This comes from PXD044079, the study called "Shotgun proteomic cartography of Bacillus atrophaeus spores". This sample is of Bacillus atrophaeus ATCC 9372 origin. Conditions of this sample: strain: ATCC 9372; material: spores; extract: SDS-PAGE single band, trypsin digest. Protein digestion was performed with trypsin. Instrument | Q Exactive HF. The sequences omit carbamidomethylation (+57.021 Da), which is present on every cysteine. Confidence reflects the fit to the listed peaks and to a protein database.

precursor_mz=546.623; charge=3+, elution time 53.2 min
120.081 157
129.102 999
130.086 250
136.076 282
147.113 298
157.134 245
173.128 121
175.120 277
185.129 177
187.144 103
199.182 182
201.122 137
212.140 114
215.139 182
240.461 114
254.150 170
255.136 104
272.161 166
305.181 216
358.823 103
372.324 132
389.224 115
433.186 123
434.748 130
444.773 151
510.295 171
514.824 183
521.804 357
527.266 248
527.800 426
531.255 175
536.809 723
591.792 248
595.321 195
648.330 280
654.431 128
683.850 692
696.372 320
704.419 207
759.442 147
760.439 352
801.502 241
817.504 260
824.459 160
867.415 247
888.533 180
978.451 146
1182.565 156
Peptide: ASIAIENDKTGVTYR, probability 0.99
Modifications: none | Formula: C70H116N20O25 | Calculated mass: 1636.8420 Da | Matched intensity: 28% | Taxon: Bacillus atrophaeus | Observed mass: 1636.847 Da
Identified fragments:
- Y immonium, 136.08
- y1, 175.12
- b3-H2O, 254.15
- b3, 272.16
- y9²⁺, 527.27
- y10²⁺, 591.79
- y5, 595.32
- y11²⁺, 648.33
- y12²⁺, 683.85
- y6, 696.37
- y7, 824.46
- y10, 1182.57